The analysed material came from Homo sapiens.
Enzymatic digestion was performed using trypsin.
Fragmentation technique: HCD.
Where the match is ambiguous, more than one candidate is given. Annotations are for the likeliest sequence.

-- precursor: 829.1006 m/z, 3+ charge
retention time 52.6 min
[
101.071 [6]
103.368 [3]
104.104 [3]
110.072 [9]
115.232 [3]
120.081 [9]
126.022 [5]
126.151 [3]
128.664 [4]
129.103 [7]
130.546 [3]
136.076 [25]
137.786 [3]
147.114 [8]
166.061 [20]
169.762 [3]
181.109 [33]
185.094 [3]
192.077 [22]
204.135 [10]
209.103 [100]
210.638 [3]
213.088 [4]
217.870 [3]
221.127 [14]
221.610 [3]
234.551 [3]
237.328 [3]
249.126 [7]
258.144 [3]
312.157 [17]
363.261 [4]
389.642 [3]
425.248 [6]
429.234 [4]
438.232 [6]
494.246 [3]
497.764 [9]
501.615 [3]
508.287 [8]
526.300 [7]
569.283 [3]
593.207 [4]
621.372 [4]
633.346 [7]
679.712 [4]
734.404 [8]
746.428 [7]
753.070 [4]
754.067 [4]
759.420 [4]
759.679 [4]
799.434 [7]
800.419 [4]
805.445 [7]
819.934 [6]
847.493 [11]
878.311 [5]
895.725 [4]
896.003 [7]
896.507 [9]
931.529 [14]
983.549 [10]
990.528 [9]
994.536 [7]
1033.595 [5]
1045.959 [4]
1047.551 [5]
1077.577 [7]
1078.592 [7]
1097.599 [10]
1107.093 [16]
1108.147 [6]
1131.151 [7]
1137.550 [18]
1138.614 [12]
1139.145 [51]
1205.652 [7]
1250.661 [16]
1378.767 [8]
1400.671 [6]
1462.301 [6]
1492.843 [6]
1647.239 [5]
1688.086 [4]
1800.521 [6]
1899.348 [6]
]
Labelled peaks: 209.103 b2+; 181.109 a2+; 1137.550 y10+; 312.157 int(PDV); 1250.661 y11+; 204.135 y2+; 497.764 b9++; 120.081 imm(F); 110.072 imm(H); 734.404 b7+; 147.114 y1+; 129.103 y1-H2O+; 633.346 b6+; 746.428 y7+; 438.232 y8++; 819.934 y14++; 101.071 imm(Q); 429.234 y8-H2O++; 569.283 y10++; 258.144 y5-H2O++
Likeliest peptide: AHPDVLTIM[+15.9949]LQLFDEGRLTDGK
Probability: 0.90
PTMs: oxidation on M9
Formula: C109H177N29O35S
Protein's organism: Homo sapiens
Order not fixed by the main ion series: A1-H2, P3-L6, L10-Q11, F13-D14, G16-D20